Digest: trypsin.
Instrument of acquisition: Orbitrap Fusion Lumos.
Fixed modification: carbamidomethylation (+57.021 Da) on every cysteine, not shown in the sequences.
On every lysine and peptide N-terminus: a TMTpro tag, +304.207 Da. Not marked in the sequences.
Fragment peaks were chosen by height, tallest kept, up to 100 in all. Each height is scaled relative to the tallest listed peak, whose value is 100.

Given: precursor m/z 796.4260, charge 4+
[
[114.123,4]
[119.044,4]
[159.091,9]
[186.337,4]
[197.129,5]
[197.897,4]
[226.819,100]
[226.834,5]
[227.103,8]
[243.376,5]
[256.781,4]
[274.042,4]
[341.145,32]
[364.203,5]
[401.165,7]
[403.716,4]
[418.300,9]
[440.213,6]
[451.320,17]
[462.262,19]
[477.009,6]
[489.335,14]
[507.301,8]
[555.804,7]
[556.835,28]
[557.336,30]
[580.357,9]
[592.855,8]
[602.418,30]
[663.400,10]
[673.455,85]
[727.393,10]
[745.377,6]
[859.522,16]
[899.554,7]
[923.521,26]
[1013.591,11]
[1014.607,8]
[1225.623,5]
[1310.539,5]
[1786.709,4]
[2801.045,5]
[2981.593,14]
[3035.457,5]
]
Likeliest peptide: LAIAPENVAYVGDDLIDWPVM[+15.9949]EK, very likely, 90%
Modified residues: oxidation on M21; Elemental formula: C133[13C]14H230N28[15N]4O43S; Calculated mass: 3181.6866 Da; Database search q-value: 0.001; Observed mass: 3181.675 Da; Order not fixed by the main ion series: P5-E6, V8-W18, P19-V20
Explained peaks: 159.091 -> imm W, 197.129 -> int(PV), 227.103 -> int(PE), 341.145 -> int(PEN), 364.203 -> y(3) 2+, 401.165 -> int(GDDL), 418.300 -> b(1), 440.213 -> int(PENV), 451.320 -> y(1), 462.262 -> y(5) 2+, 489.335 -> b(2), 580.357 -> y(2), 602.418 -> b(3), 663.400 -> y(3)-CH4SO, 673.455 -> b(4), 727.393 -> y(3), 859.522 -> y(5)-CH4SO, 899.554 -> b(6), 923.521 -> y(5), 1013.591 -> b(7)